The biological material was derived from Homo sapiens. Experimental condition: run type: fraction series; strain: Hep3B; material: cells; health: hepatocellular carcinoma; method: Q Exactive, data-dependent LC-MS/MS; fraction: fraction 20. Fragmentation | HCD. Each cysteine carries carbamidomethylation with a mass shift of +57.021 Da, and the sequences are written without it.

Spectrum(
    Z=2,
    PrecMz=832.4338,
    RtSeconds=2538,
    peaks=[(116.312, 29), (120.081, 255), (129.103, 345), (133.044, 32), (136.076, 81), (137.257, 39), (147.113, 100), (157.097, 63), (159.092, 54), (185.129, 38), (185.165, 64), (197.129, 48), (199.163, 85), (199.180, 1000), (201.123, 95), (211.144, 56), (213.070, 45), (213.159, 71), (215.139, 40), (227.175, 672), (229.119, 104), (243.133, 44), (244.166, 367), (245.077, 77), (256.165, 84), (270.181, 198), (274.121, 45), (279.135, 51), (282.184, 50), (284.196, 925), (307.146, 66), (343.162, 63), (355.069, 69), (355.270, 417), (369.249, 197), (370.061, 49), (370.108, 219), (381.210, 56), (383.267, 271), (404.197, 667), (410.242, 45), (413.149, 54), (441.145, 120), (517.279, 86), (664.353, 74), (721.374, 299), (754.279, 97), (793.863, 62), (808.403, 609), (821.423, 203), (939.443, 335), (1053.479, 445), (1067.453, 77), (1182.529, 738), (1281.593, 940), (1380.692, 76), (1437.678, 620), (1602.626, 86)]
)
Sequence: IIGVVENMSGFICPK - 99%
Mods: only the fixed ones | Elemental formula: C74H122N18O21S2 | Share of listed intensity explained: 83% | Protein match: Cytosolic Fe-S cluster assembly factor NUBP1 (NUBP1, P53384) | Species: Homo sapiens | Precursor neutral mass: 1662.853 Da
Peak identities: a2 (199.180) | y11 (1281.593) | b3 (284.196) | y10 (1182.529) | b2 (227.175) | y3 (404.197) | y13 (1437.678) | y7 (808.403) | y9 (1053.479) | a4 (355.270) | y2 (244.166) | y1-H2O (129.103) | y8 (939.443) | y6 (721.374) | b4 (383.267) | immonium F (120.081) | internal-IGV (270.181) | internal-IGVV (369.249) | internal-VE (229.119) | y1 (147.113) | internal-VE-CO (201.123) | y4 (517.279) | internal-GVV (256.165) | y12 (1380.692) | y5 (664.353) | internal-VEN (343.162) | internal-GV (157.097) | internal-IC (274.121) | immonium C(cam) (133.044)